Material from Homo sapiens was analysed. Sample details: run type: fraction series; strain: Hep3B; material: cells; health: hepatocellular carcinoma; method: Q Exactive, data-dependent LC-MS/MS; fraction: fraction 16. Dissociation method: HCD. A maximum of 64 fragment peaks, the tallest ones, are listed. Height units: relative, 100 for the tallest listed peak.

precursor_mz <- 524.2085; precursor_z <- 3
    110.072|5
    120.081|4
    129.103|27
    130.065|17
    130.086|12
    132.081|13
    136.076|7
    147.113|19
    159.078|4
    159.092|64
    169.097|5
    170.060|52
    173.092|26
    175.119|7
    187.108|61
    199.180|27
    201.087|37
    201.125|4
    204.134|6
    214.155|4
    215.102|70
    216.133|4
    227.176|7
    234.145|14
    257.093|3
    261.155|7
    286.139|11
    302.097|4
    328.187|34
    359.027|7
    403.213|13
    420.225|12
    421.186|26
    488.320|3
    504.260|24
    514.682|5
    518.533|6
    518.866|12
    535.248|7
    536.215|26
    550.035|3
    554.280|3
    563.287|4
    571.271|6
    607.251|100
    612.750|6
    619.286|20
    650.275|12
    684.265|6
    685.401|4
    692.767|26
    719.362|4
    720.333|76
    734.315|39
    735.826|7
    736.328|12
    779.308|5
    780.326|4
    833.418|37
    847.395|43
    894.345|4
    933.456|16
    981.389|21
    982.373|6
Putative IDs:
1) WC[Carbamidomethyl]DKSDEDDWSK	0.99
Share of listed intensity explained: 21%
Backbone bonds with an ion: 10 of 11
From protein: ATP-dependent RNA helicase DDX3X (DDX3X, O00571)
Protein positions: 127-138
Species: Homo sapiens
Measured neutral mass: 1569.604 Da
Residues whose order the peaks leave open: D3-K4
Interpreted peaks:
    110.072|5 "unassigned"
    120.081|4 "unassigned"
    129.103|27 "y1-H2O"
    130.065|17 "unassigned"
    130.086|12 "y1-NH3"
    132.081|13 "unassigned"
    136.076|7 "unassigned"
    147.113|19 "y1"
    159.078|4 "unassigned"
    159.092|64 "imm W"
    169.097|5 "unassigned"
    170.060|52 "unassigned"
    173.092|26 "unassigned"
    175.119|7 "unassigned"
    187.108|61 "unassigned"
    199.180|27 "unassigned"
    201.087|37 "unassigned"
    201.125|4 "unassigned"
    204.134|6 "unassigned"
    214.155|4 "unassigned"
    215.102|70 "unassigned"
    216.133|4 "y2-H2O"
    227.176|7 "unassigned"
    234.145|14 "y2"
    257.093|3 "unassigned"
    261.155|7 "unassigned"
    286.139|11 "unassigned"
    302.097|4 "unassigned"
    328.187|34 "unassigned"
    359.027|7 "unassigned"
    403.213|13 "unassigned"
    420.225|12 "y3"
    421.186|26 "unassigned"
    488.320|3 "unassigned"
    504.260|24 "unassigned"
    514.682|5 "unassigned"
    518.533|6 "p-NH3+++"
    518.866|12 "unassigned"
    535.248|7 "y4"
    536.215|26 "unassigned"
    550.035|3 "unassigned"
    554.280|3 "unassigned"
    563.287|4 "unassigned"
    571.271|6 "unassigned"
    607.251|100 "unassigned"
    612.750|6 "y10++"
    619.286|20 "unassigned"
    650.275|12 "y5"
    684.265|6 "y11-NH3++"
    685.401|4 "unassigned"
    692.767|26 "y11++"
    719.362|4 "unassigned"
    720.333|76 "unassigned"
    734.315|39 "unassigned"
    735.826|7 "unassigned"
    736.328|12 "unassigned"
    779.308|5 "y6"
    780.326|4 "unassigned"
    833.418|37 "unassigned"
    847.395|43 "unassigned"
    894.345|4 "y7"
    933.456|16 "unassigned"
    981.389|21 "y8"
    982.373|6 "unassigned"